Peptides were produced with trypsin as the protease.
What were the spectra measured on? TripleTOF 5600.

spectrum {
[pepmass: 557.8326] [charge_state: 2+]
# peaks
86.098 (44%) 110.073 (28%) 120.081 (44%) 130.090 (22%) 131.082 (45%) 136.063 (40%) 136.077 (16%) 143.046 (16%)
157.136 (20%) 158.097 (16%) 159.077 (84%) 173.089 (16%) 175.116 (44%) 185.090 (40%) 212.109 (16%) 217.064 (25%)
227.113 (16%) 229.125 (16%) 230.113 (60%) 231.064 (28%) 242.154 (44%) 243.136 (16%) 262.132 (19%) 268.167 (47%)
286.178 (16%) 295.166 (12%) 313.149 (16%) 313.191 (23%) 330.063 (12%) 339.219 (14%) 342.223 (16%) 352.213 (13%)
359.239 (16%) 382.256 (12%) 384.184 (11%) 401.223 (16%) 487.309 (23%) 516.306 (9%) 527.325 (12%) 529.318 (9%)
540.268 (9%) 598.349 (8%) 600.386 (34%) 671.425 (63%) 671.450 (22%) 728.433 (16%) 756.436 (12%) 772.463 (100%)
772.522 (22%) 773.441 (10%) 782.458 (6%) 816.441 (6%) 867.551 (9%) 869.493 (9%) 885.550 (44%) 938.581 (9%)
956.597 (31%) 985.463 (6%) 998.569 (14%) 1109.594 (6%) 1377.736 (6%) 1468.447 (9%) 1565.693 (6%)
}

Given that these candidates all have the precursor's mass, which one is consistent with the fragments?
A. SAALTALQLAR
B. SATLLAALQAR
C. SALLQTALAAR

(A)

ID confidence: 99%
Identified fragments: 175.116 = y1 | 359.239 = y3 | 600.386 = y5 | 671.425 = y6 | 772.463 = y7 | 885.550 = y8 | 956.597 = y9 | 159.077 = b2 | 230.113 = b3 | 756.436 = b8 | 869.493 = b9 | 867.551 = y8-H2O | 938.581 = y9-H2O | 131.082 = a2 | 728.433 = a8 | 268.167 = int(ALT-H2O) | 286.178 = int(ALT) | 86.098 = imm. L/I